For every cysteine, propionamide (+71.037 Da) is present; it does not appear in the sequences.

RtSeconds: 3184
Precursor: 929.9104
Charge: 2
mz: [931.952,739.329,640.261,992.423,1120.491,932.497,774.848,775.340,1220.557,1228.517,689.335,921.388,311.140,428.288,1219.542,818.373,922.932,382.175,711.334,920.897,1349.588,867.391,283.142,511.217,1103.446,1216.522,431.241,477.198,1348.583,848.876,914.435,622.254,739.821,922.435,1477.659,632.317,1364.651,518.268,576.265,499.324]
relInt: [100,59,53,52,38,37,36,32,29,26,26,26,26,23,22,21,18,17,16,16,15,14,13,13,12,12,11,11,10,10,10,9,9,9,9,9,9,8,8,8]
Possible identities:
#1 LLTECPPMM[Oxidation]DTEYTK, probability 0.30
#2 LLTECPPM[Oxidation]MDTEYTK, probability 0.30
Precursor neutral mass: 1857.806 Da
Explained peaks for the first candidate:
739.329,y6-NH3
920.897,precursor-H2O^2+
921.388,precursor-NH3^2+
1228.517,y10

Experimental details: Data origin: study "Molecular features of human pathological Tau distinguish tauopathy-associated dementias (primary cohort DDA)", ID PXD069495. organism=Homo sapiens. Experimental condition: material: cerebral cortex; clinical group: chronic traumatic encephalopathy; extract: sarkosyl-insoluble fraction. Digestion of the proteins employed trypsin. The experiment used timsTOF Pro as its mass spectrometer.